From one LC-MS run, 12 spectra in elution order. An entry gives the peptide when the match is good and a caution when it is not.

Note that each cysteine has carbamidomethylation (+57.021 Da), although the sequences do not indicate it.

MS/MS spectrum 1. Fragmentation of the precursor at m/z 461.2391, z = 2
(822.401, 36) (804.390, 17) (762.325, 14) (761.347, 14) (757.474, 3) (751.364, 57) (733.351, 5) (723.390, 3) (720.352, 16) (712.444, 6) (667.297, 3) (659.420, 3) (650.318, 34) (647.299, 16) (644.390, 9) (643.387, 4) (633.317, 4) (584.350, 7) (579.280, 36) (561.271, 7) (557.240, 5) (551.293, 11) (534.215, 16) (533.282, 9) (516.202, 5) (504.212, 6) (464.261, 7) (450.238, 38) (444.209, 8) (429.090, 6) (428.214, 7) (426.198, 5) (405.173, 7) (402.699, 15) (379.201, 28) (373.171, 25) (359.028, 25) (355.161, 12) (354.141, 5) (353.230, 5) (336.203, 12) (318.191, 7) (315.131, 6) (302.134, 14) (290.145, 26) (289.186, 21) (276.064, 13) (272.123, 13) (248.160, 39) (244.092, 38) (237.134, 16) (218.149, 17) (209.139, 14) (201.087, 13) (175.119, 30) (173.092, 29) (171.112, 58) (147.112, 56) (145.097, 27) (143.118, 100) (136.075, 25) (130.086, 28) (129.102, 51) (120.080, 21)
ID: VATAEAMTK [almost certain]
Assignments:
143.12,a2
171.11,b2
751.36,y7
147.11,y1
129.10,y1-H2O
248.16,y2
450.24,y4
579.28,y5
822.40,y8
650.32,y6
173.09,internal AT
130.09,y1-NH3
379.20,y3
145.10,internal AT-CO
290.15,y5 2+
373.17,internal ATAE
804.39,y8-H2O
402.70,y8-H2O 2+
302.13,internal TAE
272.12,internal AEA
201.09,internal AE
561.27,y5-H2O
733.35,y7-H2O

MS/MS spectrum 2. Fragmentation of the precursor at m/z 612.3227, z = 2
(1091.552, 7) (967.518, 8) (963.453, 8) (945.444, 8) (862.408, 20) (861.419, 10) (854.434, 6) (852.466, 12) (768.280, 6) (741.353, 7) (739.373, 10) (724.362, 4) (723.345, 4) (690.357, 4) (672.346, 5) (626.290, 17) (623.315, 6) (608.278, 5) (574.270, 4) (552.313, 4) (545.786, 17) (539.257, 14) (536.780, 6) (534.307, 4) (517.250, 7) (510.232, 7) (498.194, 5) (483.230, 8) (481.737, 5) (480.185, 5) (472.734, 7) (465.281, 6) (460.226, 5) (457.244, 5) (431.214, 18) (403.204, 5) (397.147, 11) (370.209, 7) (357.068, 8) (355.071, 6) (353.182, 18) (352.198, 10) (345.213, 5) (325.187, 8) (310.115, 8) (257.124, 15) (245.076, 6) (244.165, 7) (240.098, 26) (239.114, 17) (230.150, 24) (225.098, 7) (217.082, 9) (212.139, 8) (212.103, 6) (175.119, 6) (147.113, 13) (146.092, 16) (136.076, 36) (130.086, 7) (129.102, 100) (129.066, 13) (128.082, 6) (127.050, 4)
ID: QQLLSHGDTKP [almost certain]
Assignments:
240.10,b2-NH3
862.41,b8-NH3
431.21,b8-H2O 2+
353.18,b3-NH3
545.79,b10-H2O 2+
239.11,b2-H2O
257.12,b2
397.15,internal SHGD
861.42,b8-H2O
352.20,b3-H2O
963.45,b9-NH3
967.52,y9
310.12,internal HGD
244.17,y2
741.35,y7
1091.55,b10-NH3
370.21,b3
854.43,y8
465.28,b4-H2O
481.74,b9-H2O 2+
345.21,y3
723.35,y7-H2O
690.36,b6-NH3
552.31,b5-H2O

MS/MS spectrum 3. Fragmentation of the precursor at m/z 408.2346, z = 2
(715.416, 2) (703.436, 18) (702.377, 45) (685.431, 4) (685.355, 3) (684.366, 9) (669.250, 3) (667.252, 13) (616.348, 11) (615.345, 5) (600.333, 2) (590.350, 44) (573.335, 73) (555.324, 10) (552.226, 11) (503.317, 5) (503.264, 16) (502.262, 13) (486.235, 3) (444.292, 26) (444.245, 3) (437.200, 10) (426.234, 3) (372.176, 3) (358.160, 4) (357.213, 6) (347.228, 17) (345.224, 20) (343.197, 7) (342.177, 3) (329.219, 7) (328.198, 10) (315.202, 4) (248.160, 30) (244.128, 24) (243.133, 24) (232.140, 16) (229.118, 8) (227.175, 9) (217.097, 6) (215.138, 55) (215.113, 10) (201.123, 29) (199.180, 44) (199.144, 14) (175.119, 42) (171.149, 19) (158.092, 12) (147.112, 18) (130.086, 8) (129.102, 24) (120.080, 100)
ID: LEEVLGR [almost certain]
Assignments:
573.34,y5
215.14,a2
702.38,y6
175.12,y1
444.29,y4
243.13,b2
345.22,y3
232.14,y2
158.09,y1-NH3
328.20,y3-NH3
555.32,y5-H2O
215.11,y2-NH3
684.37,y6-H2O
358.16,internal EEV
372.18,b3
685.36,y6-NH3

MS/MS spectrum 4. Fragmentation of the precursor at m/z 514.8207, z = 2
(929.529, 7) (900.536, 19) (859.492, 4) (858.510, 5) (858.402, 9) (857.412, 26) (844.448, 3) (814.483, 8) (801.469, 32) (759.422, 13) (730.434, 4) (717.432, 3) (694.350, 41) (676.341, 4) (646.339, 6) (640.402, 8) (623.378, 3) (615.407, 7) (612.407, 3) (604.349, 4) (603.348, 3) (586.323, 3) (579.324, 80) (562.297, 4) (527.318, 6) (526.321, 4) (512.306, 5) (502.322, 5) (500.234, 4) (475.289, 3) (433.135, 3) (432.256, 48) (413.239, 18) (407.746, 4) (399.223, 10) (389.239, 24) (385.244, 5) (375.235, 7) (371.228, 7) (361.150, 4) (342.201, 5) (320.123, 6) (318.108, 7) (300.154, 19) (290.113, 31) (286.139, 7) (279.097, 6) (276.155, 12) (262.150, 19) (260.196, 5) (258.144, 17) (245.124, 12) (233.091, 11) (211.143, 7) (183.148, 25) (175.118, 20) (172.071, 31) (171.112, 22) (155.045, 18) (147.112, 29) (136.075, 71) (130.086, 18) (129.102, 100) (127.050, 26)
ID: KVADLILEK [almost certain]
Assignments:
129.10,y1-H2O
801.47,y7
147.11,y1
389.24,y3
300.15,internal ADL
900.54,y8
130.09,y1-NH3
413.24,internal ADLI
258.14,y2-H2O
276.16,y2
399.22,internal VADL
640.40,b6
286.14,internal VAD
371.23,y3-H2O
211.14,b2-NH3
615.41,y5
527.32,b5
502.32,y4
342.20,internal DLI
730.43,y6
612.41,a6
623.38,b6-NH3
Likely also present: GNYDFGISR (2+, m/z 514.74): b2 172.07, y1 175.12, y2 262.15, y3 375.24, y4 432.26, y5 579.32, y6 694.35, y7 857.41

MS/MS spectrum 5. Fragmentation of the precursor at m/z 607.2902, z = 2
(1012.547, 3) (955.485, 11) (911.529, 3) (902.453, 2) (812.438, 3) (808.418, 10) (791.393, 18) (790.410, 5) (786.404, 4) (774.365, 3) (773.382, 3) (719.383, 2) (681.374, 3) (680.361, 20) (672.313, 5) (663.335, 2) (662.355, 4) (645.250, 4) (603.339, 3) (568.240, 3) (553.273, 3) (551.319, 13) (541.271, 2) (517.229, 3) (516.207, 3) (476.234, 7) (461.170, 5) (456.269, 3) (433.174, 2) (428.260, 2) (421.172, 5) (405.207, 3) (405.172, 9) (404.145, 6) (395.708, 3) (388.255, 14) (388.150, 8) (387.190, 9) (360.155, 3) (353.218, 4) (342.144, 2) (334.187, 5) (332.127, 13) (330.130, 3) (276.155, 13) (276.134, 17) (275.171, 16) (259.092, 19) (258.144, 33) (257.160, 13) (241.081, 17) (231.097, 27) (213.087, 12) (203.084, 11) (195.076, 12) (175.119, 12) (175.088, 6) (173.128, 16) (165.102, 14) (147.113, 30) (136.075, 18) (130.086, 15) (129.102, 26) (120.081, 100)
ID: EEFQEYLQK [almost certain]
Assignments:
120.08,Imm-F
258.14,y2-NH3
147.11,y1
231.10,a2
129.10,y1-H2O
680.36,y5
259.09,b2
136.08,Imm-Y
791.39,y6-NH3
276.13,internal FQ
241.08,b2-H2O
275.17,y2
130.09,y1-NH3
388.26,y3
551.32,y4
257.16,y2-H2O
955.49,y7
808.42,y6
388.15,b3-H2O
421.17,internal QEY
790.41,y6-H2O
662.36,y5-H2O
645.25,b5-H2O
395.71,y6-H2O 2+
568.24,internal FQEY
516.21,b4-H2O
663.34,y5-NH3

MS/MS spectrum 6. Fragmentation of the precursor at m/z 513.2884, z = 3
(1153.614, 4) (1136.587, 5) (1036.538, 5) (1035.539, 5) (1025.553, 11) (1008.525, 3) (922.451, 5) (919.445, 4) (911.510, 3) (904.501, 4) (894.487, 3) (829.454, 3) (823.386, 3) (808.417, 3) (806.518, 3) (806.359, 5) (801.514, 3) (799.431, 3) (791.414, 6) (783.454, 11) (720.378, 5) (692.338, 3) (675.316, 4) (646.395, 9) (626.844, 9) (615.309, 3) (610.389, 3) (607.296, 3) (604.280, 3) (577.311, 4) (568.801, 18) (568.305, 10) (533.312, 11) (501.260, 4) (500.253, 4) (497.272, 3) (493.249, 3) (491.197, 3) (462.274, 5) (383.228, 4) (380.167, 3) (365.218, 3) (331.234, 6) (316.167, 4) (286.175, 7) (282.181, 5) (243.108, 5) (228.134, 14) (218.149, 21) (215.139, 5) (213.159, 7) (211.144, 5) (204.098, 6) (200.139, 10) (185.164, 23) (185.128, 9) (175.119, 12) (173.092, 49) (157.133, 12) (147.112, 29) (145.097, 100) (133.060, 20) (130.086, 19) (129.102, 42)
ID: TAIVQNQHLAMLAK [almost certain]
Assignments:
145.10,a2
173.09,b2
129.10,y1-H2O
147.11,y1
185.16,internal IV-CO
218.15,y2
130.09,y1-NH3
568.80,y10-NH3 2+
228.13,internal VQ
157.13,internal AI-CO
533.31,y5
783.45,y7
1025.55,y9
200.14,y2-H2O
626.84,y11 2+
646.40,y6
185.13,internal AI
286.18,b3
213.16,internal IV
331.23,y3
462.27,y4
243.11,internal QN
1136.59,y10-NH3
577.31,y10 2+
316.17,internal LAM
1153.61,y10
911.51,y8
493.25,internal NQHL
894.49,y8-NH3
380.17,internal NQH
1008.53,y9-NH3

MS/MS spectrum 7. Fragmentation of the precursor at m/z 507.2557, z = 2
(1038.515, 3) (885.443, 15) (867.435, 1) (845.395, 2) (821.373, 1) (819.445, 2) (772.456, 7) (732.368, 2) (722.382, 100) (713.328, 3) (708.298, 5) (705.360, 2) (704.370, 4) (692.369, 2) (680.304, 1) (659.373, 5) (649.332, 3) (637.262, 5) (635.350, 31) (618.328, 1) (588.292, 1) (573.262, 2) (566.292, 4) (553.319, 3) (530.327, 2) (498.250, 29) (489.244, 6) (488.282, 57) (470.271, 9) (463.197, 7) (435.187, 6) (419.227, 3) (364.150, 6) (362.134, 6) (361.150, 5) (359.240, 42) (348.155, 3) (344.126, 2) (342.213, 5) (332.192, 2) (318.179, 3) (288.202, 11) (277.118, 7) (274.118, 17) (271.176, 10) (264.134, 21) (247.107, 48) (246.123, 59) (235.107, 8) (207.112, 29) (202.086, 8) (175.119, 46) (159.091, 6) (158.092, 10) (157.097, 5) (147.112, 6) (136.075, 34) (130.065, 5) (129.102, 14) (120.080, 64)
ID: QYSFEALR [almost certain]
Assignments:
722.38,y6
120.08,Imm-F
488.28,y4
175.12,y1
359.24,y3
136.08,Imm-Y
635.35,y5
207.11,internal SF-CO
498.25,parent-H2O 2+
264.13,a2
274.12,b2-H2O
885.44,y7
288.20,y2
271.18,y2-NH3
158.09,y1-NH3
470.27,y4-H2O
235.11,internal SF
277.12,internal FE
364.15,internal SFE
362.13,b3-NH3
435.19,internal SFEA
708.30,b6-H2O
361.15,b3-H2O
342.21,y3-NH3
637.26,b5-H2O
704.37,y6-H2O
348.16,internal FEA
318.18,y5 2+
705.36,y6-NH3
618.33,y5-NH3
867.44,y7-H2O

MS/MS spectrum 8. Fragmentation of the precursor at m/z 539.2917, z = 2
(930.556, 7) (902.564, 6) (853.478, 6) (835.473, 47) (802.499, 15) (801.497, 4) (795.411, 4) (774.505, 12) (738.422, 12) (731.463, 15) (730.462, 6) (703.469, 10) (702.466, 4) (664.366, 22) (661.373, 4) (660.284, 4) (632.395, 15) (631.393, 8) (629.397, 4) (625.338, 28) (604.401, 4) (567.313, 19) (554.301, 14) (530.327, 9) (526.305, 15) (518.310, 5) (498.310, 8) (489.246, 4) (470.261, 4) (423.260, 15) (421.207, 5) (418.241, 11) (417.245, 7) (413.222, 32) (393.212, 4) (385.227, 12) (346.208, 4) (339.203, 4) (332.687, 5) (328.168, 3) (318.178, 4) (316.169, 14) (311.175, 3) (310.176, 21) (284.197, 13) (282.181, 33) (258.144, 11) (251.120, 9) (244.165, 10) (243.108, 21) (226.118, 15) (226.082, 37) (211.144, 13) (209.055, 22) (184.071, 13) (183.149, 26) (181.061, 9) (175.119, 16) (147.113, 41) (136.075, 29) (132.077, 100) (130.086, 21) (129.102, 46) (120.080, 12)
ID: NQPIAMLYK [almost certain]
Assignments:
835.47,y7
129.10,y1-H2O
147.11,y1
226.08,b2-NH3
282.18,internal PIA
413.22,internal PIAM
136.08,Imm-Y
625.34,y5
243.11,b2
310.18,y2
130.09,y1-NH3
423.26,y3
526.31,internal PIAML
316.17,internal IAM
554.30,y4
738.42,y6
418.24,y7 2+
339.20,internal QPI

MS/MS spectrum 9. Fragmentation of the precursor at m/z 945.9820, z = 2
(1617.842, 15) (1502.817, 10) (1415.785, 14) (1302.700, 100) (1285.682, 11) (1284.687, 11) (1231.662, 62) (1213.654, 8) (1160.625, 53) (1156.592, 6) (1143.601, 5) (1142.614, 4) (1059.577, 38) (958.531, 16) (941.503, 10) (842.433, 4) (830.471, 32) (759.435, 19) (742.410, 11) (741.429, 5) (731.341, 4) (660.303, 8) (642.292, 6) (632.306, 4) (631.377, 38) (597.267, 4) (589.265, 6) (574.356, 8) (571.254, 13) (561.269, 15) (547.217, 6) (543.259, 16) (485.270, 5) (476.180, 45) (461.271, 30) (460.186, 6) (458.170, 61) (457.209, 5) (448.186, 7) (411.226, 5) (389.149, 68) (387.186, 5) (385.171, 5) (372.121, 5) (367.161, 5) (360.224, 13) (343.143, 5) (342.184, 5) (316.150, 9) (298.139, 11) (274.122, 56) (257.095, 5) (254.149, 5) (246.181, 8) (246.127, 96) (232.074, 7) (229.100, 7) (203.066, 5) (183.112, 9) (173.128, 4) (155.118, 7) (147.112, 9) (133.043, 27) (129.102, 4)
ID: CLDSIAATTQAQGLTNVK [almost certain]
Assignments:
1302.70,y13
246.13,a2
389.15,b3
1231.66,y12
458.17,b4-H2O
274.12,b2
1160.63,y11
476.18,b4
1059.58,y10
631.38,y6
830.47,y8
461.27,y4
133.04,a1
759.44,y7
958.53,y9
561.27,a5
1617.84,y16
1415.79,y14
571.25,b5-H2O
360.22,y3
1285.68,y13-NH3
298.14,internal LDS-H2O
1284.69,y13-H2O
742.41,y7-NH3
1502.82,y15
941.50,y9-NH3
147.11,y1
316.15,internal LDS
1213.65,y12-H2O
574.36,y5
246.18,y2
660.30,b6
448.19,a4
642.29,b6-H2O
589.27,b5
1143.60,y11-NH3
387.19,internal DSIA
203.07,internal DS
741.43,y7-H2O
731.34,b7
129.10,y1-H2O
1142.61,y11-H2O
632.31,a6

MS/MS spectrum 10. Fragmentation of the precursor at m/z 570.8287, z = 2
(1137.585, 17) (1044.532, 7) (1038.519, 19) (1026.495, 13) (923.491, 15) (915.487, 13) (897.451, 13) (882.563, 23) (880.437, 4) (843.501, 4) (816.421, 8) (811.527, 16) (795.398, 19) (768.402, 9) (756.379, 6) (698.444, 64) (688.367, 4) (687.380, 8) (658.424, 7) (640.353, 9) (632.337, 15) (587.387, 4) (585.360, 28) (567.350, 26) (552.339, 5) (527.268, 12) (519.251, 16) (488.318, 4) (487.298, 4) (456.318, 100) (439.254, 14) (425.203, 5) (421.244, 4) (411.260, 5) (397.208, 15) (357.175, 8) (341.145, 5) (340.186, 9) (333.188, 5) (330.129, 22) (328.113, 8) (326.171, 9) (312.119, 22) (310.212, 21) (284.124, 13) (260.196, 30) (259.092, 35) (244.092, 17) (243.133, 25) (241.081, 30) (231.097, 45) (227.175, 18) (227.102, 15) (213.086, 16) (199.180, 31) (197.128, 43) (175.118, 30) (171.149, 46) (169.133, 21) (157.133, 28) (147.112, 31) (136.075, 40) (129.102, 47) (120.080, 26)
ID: EEAIIEPVIK [about even] or EEAILEPVIK [about even]
Assignments (top candidate):
456.32,y4
698.44,y6
129.10,y1-H2O
231.10,a2
259.09,b2
147.11,y1
241.08,b2-H2O
260.20,y2
585.36,y5
567.35,y5-H2O
882.56,y8
312.12,b3-H2O
330.13,b3
310.21,internal PVI
811.53,y7
439.25,internal IEPV
326.17,internal EPV
340.19,internal IEP
425.20,b4-H2O

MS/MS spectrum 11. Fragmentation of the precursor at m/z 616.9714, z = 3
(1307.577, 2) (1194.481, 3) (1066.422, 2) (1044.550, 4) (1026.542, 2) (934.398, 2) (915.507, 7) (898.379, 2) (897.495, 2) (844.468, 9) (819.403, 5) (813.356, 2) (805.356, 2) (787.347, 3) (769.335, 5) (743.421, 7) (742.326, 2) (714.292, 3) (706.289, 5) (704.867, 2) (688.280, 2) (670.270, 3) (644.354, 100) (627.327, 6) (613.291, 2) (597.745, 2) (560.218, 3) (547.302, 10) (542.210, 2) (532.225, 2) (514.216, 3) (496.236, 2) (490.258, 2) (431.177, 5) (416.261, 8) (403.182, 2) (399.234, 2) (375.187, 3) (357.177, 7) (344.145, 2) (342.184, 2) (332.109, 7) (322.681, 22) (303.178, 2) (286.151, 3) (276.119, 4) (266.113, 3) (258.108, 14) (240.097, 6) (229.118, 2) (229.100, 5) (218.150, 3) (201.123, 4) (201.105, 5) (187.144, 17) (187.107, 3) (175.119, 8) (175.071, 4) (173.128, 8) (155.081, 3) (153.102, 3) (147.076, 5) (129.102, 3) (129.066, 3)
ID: SSTVSEDVEATVPMLQR [almost certain]
Assignments:
644.35,y5
322.68,y5 2+
258.11,b3-H2O
547.30,y4
844.47,y7
175.12,y1
173.13,internal TV-CO
416.26,y3
332.11,internal SED
357.18,b4-H2O
915.51,y8
743.42,y6
627.33,y5-NH3
229.10,internal PM
201.11,internal PM-CO
147.08,a2
706.29,b7
431.18,internal VSED
1044.55,y9
175.07,b2
276.12,b3
201.12,internal TV
375.19,b4
286.15,y2-NH3
787.35,b8-H2O
187.11,internal VS
229.12,internal VE
1026.54,y9-H2O
399.23,y3-NH3
897.50,y8-H2O
303.18,y2
805.36,b8
934.40,b9
342.18,internal PML
688.28,b7-H2O
344.15,internal EDV

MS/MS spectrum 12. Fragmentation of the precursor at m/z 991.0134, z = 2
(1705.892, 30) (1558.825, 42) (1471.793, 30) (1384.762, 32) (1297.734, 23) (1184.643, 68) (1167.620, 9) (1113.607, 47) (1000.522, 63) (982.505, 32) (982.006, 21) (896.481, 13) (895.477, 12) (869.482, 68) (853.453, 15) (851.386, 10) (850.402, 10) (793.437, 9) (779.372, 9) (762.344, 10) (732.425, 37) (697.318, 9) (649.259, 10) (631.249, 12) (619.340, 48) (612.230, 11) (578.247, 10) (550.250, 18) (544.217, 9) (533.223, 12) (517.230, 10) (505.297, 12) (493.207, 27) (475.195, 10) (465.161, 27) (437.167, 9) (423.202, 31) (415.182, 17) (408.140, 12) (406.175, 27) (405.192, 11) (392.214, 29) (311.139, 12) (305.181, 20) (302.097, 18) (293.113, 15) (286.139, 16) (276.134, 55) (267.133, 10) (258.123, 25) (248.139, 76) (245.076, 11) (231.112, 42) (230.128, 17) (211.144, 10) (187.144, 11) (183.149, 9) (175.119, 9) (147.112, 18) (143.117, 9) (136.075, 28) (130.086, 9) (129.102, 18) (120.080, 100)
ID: QFFSSSLALMHINLSGTK [almost certain]
Assignments:
120.08,Imm-F
248.14,a2
869.48,y8
1184.64,y11
1000.52,y9
276.13,b2
619.34,y6
1113.61,y10
1558.83,y15
732.43,y7
982.51,parent-NH3 2+
1384.76,y13
423.20,b3
1705.89,y16
1471.79,y14
392.21,y4
406.18,b3-NH3
493.21,b4-NH3
258.12,b2-H2O
1297.73,y12
982.01,parent-H2O 2+
305.18,y3
147.11,y1
129.10,y1-H2O
853.45,y16 2+
505.30,y5
405.19,b3-H2O
851.39,b8-NH3
850.40,b8-H2O
1167.62,y11-NH3
130.09,y1-NH3
779.37,b7-H2O

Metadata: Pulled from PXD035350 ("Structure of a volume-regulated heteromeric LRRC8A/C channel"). Organisms in this study: Homo sapiens and Mus musculus. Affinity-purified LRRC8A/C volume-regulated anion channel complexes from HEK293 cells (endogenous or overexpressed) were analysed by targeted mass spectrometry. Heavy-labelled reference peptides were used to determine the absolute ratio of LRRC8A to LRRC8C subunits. Affinity-purified complexes digested with iST kit, heavy peptides spiked in; nanoUPLC C18 column, 60 min gradient, Orbitrap Exploris 480 in PRM mode and DDA. Peptides were generated by digestion with trypsin. Mass spectrometer used: Orbitrap Exploris 480.